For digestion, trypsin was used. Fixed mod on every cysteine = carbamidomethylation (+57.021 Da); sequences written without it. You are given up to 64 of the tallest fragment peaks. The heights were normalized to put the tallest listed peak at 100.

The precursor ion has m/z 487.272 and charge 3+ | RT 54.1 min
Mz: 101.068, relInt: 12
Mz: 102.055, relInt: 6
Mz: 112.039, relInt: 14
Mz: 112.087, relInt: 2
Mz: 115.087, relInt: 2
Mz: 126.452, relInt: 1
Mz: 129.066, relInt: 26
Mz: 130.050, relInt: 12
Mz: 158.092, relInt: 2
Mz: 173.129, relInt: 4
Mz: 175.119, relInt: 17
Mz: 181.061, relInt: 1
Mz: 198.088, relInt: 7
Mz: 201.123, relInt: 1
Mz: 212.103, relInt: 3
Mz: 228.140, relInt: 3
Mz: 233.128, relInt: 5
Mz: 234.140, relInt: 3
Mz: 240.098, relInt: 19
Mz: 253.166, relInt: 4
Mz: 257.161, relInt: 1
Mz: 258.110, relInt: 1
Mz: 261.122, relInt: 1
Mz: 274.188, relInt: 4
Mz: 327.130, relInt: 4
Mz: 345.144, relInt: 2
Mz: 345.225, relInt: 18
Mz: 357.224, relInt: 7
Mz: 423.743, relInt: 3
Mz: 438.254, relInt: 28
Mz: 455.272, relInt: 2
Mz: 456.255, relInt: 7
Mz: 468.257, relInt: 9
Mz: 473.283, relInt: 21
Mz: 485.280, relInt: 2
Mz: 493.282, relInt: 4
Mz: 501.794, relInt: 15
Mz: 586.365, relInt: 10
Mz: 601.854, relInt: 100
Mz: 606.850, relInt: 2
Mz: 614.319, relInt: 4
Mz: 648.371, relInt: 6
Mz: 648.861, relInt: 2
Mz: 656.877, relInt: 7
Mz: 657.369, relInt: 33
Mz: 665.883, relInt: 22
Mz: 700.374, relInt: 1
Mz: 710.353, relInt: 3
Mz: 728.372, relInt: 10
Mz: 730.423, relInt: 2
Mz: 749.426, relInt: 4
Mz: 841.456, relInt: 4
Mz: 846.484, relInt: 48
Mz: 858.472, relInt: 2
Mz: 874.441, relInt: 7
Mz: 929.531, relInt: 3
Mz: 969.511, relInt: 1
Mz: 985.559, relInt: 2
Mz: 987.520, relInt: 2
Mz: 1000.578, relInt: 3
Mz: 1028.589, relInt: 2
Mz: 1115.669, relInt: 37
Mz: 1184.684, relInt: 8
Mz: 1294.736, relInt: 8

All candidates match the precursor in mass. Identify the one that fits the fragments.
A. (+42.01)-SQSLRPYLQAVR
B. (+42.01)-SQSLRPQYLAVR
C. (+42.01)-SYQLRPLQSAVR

It's A: (+42.01)-SQSLRPYLQAVR. Tally of matched b and y ions: 18 for A, 14 for B and 5 for C.

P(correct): 99%
Interpreted peaks: 102.055 [a1]; 112.087 [immonium R-NH3]; 130.050 [b1]; 158.092 [y1-NH3]; 173.129 [SL-CO internal]; 175.119 [y1]; 201.123 [SL internal]; 233.128 [PY-CO internal]; 240.098 [b2-H2O]; 257.161 [y2-NH3]; 258.110 [b2]; 261.122 [PY internal]; 274.188 [y2]; 327.130 [b3-H2O]; 345.144 [b3]; 345.225 [y3]; 357.224 [SLR internal]; 423.743 [y7(2+)]; 455.272 [y4-H2O]; 456.255 [y4-NH3]; 473.283 [y4]; 485.280 [QSLR internal]; 493.282 [y8-NH3(2+)]; 501.794 [y8(2+)]; 586.365 [y5]; 601.854 [y10(2+)]; 614.319 [b5]; 656.877 [y11-H2O(2+)]; 657.369 [y11-NH3(2+)]; 665.883 [y11(2+)]; 749.426 [y6]; 846.484 [y7]; 874.441 [b7]; 969.511 [b8-H2O]; 985.559 [y8-NH3]; 987.520 [b8]; 1115.669 [y9]; 1184.684 [y10-H2O]